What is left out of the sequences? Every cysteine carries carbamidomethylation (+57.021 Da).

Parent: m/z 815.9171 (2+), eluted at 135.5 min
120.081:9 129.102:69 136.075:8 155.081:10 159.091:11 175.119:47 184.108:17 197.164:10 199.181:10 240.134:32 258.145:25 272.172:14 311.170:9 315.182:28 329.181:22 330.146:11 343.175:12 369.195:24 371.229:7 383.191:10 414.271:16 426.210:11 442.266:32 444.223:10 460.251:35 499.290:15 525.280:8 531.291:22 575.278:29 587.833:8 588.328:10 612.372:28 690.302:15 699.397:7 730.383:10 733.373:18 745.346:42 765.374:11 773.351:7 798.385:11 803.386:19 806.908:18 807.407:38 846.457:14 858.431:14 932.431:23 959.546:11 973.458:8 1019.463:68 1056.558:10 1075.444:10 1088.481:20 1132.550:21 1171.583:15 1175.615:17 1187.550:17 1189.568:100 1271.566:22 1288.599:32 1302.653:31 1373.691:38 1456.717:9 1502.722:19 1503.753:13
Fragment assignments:
175.119,y1
240.134,b2-18
258.145,b2
311.170,b3-18
329.181,b3
371.229,internal IGLS
414.271,a4
442.266,b4
460.251,y4
499.290,b5
575.278,y5
612.372,b6
690.302,y6
699.397,b7
803.386,y7
806.908,precursor-18^2
807.407,precursor-17^2
932.431,y8
1019.463,y9
1056.558,b10
1132.550,y10
1171.583,b11
1189.568,y11
1302.653,y12
1373.691,y13
1456.717,b14
1502.722,y14
Suggested sequence: KEAIGLSEIDDAVDR
ID confidence: secure
Not ruled out: none found
Modified residues: none | Molecular formula: C68H115N19O27 | Theoretical neutral mass: 1629.8210 Da | Error: -0.8 ppm | Intensity explained: 55% | Bonds covered: 12 of 14 | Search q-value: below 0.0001 | Measured neutral mass: 1629.820 Da | Order not shown by the fragments: A12-D14

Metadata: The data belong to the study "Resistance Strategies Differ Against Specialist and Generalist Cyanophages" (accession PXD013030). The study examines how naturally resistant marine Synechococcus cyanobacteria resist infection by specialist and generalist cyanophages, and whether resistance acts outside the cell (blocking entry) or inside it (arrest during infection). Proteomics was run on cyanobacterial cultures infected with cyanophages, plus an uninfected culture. Conditions of this sample: organism: Synechococcus; treatment: cyanophage infection. Protease used: trypsin. MS/MS on Q Exactive, fragmentation by HCD.